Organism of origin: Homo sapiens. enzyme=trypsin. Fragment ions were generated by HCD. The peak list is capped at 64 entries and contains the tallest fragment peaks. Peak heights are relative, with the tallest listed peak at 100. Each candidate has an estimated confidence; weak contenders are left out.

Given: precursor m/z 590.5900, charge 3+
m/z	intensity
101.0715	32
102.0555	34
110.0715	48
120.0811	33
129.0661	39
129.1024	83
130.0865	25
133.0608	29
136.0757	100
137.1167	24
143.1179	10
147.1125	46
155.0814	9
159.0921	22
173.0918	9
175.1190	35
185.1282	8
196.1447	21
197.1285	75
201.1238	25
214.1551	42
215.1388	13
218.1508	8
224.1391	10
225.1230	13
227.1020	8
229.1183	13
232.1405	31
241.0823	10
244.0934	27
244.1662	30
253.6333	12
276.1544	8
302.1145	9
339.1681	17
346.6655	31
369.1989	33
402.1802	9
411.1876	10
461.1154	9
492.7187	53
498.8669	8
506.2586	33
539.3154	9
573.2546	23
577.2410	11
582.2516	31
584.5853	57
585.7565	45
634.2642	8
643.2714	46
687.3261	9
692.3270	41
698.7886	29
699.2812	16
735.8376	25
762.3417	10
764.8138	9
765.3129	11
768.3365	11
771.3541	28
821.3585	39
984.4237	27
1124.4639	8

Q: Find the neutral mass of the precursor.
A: 1768.748 Da; that is (m/z − 1.00728) times 3.

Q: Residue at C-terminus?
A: Residue: arginine (R).

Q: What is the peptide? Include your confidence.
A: QIDQN(deam)WYEGEHHGR
Match confidence: 0.98

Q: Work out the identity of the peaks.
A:
101.0715 a(1)
102.0555 imm. E
110.0715 imm. H
136.0757 imm. Y
159.0921 imm. W
175.1190 y(1)
201.1238 internal ID-CO
214.1551 a(2)
224.1391 b(2)-H2O
225.1230 b(2)-NH3
229.1183 internal ID
232.1405 y(2)
244.0934 internal DQ
253.6333 y(4)++
302.1145 internal N(deam)W
339.1681 b(3)-H2O
346.6655 y(6)++
369.1989 y(3)
402.1802 y(7)-H2O++
411.1876 y(7)++
492.7187 y(8)++
506.2586 y(4)
577.2410 y(9)-NH3++
582.2516 b(5)-H2O
584.5853 p-H2O+++
585.7565 y(9)++
634.2642 y(10)-H2O++
643.2714 y(10)++
692.3270 y(6)
698.7886 y(11)-NH3++
764.8138 y(12)++
765.3129 y(12)++ isotope
768.3365 b(6)-H2O
821.3585 y(7)
984.4237 y(8)

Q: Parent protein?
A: Sorbin and SH3 domain-containing protein 1 (SORBS1, Q9BX66), residues 825 to 838.

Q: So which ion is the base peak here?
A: The m/z 136.0757 peak is imm. Y, meaning the immonium ion of tyrosine.